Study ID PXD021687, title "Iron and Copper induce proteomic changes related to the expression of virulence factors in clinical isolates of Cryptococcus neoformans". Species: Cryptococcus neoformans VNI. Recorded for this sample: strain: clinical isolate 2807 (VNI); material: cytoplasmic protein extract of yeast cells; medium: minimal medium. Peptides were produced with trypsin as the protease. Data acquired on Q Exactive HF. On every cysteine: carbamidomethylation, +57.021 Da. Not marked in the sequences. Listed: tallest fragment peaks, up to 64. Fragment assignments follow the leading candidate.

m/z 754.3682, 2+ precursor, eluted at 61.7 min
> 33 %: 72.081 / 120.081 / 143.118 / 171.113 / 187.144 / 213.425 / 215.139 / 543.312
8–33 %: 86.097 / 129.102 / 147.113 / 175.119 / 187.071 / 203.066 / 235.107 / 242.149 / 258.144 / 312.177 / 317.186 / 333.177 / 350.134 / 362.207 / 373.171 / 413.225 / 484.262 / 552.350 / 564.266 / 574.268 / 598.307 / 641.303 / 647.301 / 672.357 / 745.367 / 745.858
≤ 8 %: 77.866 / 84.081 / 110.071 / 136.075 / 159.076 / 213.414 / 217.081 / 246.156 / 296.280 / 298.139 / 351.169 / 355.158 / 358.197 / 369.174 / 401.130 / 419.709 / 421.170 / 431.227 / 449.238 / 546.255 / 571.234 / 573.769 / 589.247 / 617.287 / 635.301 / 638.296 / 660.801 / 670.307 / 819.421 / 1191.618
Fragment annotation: y1 +R = 175.119 | y2 +H = 312.177 | y3 +T = 413.225 | y4 +A = 484.262 | y5 +N = 598.307 | y6 +F = 745.367 | y10^2+ = 573.769 | y11^2+ +F = 647.301 | b2 +TL = 215.139 | b3 +F = 362.207 | b4 +S = 449.238 | b5 +D = 564.266 | b6 +A = 635.301 | y11-H2O^2+ = 638.296 | b4-H2O = 431.227 | b5-H2O = 546.255 | b6-H2O = 617.287 | a2 = 187.144 | precursor-NH3^2+ = 745.858 | int. DA-CO = 159.076 | int. DA = 187.071 | int. SD = 203.066 | int. FS = 235.107 | int. FSD = 350.134 | int. FSDA = 421.170 | imm(L/I) = 86.097 | imm(H) = 110.071 | imm(F) = 120.081
Peptide call: TLFSDAQFNATHR (99%)
PTMs: none | Calculated mass: 1506.7215 Da | Matched intensity: 46% | Backbone bonds with an ion: 11 of 12 | Protein match: Threonine synthase (THR4, J9VI85) | Protein positions: 216-228 | Measured neutral mass: 1506.722 Da | Order not fixed by the main ion series: T1-L2